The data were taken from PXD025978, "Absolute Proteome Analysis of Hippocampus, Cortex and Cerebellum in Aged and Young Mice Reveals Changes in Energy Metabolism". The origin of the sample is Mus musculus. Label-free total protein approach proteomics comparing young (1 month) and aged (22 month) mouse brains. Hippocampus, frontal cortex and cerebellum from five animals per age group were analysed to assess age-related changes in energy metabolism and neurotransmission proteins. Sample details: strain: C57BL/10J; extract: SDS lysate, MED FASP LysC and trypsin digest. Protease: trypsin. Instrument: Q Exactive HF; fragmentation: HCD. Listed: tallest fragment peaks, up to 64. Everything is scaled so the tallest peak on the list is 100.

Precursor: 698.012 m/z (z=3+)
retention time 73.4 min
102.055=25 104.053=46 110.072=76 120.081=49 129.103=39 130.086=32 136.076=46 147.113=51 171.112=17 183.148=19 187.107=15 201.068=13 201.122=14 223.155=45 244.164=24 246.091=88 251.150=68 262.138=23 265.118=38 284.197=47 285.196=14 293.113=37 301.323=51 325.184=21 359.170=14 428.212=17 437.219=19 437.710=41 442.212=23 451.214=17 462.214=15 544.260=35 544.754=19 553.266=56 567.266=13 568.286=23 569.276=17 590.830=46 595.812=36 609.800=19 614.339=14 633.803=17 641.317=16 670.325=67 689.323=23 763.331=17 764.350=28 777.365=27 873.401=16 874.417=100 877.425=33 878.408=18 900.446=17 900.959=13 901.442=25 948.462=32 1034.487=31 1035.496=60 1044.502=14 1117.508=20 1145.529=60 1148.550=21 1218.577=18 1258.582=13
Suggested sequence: EYLMRAHFGLPSVEAEDK, almost certain
Modified residues: none
Calculated mass: 2091.0095 Da
Share of listed intensity explained: 45%
Cleavages seen: 9 of 17
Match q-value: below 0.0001
From protein: AP-1 complex subunit mu-1 (Ap1m1, P35585)
Residues: 353-370
Precursor neutral mass: 2091.014 Da
Order not shown by the fragments: E1-Y2, L3-H7, S12-E14, A15-E16
Fragment matches:
102.055=25 [a1] 104.053=46 [Imm-M] 110.072=76 [Imm-H] 120.081=49 [Imm-F] 129.103=39 [y1-18] 130.086=32 [y1-17] 136.076=46 [Imm-Y] 147.113=51 [y1] 171.112=17 [internal-GL] 183.148=19 [?] 187.107=15 [internal-SV] 201.068=13 [?] 201.122=14 [?] 223.155=45 [?] 244.164=24 [?] 246.091=88 [?] 251.150=68 [?] 262.138=23 [y2] 265.118=38 [a2] 284.197=47 [?] 285.196=14 [?] 293.113=37 [b2] 301.323=51 [?] 325.184=21 [?] 359.170=14 [?] 428.212=17 [?] 437.219=19 [?] 437.710=41 [y8^2] 442.212=23 [b7-18^2] 451.214=17 [b7^2] 462.214=15 [y4] 544.260=35 [b9-18^2] 544.754=19 [b9-17^2] 553.266=56 [b9^2] 567.266=13 [?] 568.286=23 [?] 569.276=17 [?] 590.830=46 [?] 595.812=36 [?] 609.800=19 [b10^2] 614.339=14 [?] 633.803=17 [?] 641.317=16 [?] 670.325=67 [?] 689.323=23 [?] 763.331=17 [?] 764.350=28 [?] 777.365=27 [y7] 873.401=16 [?] 874.417=100 [y8] 877.425=33 [?] 878.408=18 [?] 900.446=17 [y16^2] 900.959=13 [?] 901.442=25 [b7] 948.462=32 [?] 1034.487=31 [?] 1035.496=60 [?] 1044.502=14 [y10] 1117.508=20 [?] 1145.529=60 [?] 1148.550=21 [?] 1218.577=18 [?] 1258.582=13 [?]